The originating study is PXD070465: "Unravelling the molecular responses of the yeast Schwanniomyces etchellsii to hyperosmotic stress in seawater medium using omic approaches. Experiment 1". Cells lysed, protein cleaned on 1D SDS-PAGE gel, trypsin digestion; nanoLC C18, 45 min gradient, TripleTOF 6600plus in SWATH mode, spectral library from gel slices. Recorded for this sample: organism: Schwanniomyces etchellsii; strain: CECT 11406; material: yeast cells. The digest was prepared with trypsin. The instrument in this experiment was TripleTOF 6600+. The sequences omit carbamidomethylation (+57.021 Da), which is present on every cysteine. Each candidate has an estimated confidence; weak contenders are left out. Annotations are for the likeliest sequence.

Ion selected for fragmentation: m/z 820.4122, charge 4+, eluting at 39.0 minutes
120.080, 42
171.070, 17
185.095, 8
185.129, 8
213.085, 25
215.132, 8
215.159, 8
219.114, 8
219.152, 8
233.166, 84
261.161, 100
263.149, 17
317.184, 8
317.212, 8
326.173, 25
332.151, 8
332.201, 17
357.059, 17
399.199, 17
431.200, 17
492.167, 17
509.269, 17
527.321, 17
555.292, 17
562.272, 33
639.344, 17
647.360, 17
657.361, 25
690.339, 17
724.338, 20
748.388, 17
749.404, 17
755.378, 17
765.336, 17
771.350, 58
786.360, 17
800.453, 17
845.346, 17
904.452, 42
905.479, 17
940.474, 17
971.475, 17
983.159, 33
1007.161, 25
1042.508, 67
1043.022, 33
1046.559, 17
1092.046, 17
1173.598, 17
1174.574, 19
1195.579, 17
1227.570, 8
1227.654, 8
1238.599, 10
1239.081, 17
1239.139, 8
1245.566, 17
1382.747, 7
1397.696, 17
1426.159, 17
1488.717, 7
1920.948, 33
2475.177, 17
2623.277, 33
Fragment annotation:
| m/z | ion |
|---|---|
| 562.272 | y4 |
| 748.388 | y6 |
| 904.452 | y8 |
| 1920.948 | y17 |
| 1042.508 | y18 2+ |
| 1092.046 | y19 2+ |
| 1173.598 | y20 2+ |
| 2475.177 | y21 |
| 983.159 | y25 3+ |
| 261.161 | b2 |
| 332.201 | b3 |
| 657.361 | b6 |
| 639.344 | b6-H2O |
| 233.166 | a2 |
| 213.085 | PD internal |
| 219.114 | FA internal |
| 326.173 | PDI internal |
| 120.080 | F immonium |
Possible peptides:
  IFAPDIFEYVYFSRPDSVLDGVSVYHSR 90%
Formula: C154H220N36O44
Bonds covered: 11 of 27
Observed mass: 3277.620 Da
Order not shown by the fragments: I1-F2, P4-I6, F12-D20, G21-V22, S23-V24, Y25-R28